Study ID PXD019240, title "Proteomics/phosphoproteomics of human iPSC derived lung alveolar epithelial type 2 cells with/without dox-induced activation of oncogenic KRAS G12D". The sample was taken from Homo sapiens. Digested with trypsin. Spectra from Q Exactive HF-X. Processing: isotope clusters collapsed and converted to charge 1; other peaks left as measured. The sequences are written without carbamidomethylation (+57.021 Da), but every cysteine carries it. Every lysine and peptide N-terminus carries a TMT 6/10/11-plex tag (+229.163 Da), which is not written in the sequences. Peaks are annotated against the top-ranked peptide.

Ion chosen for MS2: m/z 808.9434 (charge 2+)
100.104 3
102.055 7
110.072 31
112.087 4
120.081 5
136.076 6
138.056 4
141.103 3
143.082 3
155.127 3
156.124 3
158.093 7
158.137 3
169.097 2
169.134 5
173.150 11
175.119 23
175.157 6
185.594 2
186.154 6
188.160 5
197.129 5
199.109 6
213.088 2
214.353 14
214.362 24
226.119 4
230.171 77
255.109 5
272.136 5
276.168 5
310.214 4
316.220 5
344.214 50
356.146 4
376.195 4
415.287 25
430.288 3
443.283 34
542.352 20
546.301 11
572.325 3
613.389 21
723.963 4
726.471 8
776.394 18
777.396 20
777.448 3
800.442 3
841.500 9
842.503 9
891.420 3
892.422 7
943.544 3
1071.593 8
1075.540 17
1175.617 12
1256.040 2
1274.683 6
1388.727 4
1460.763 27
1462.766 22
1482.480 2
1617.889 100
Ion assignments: E immonium = 102.055 | R-NH3 immonium = 112.087 | y1-NH3 = 158.093 | y1 = 175.119 | whole tag = 230.171 | y2-NH3 = 272.136 | a1 = 316.220 | b1 = 344.214 | y3 = 376.195 | a2 = 415.287 | b2 = 443.283 | b3 = 542.352 | y5 = 546.301 | b4 = 613.389 | b5 = 726.471 | y7 = 776.394 | b6 = 841.500 | b6 isotope = 842.503 | y8 = 891.420 | b8 = 1071.593 | y10 = 1075.540
Call: NVVALDTEVASNR (near certain, 99%)
Modifications: only the fixed ones
Calculated mass: 1615.8732 Da
Mass error: -0.6 ppm
Matched intensity: 48%
Bond coverage: 9 of 12
Taxon: Homo sapiens
Order not fixed by the main ion series: T7-E8, V9-A10, S11-N12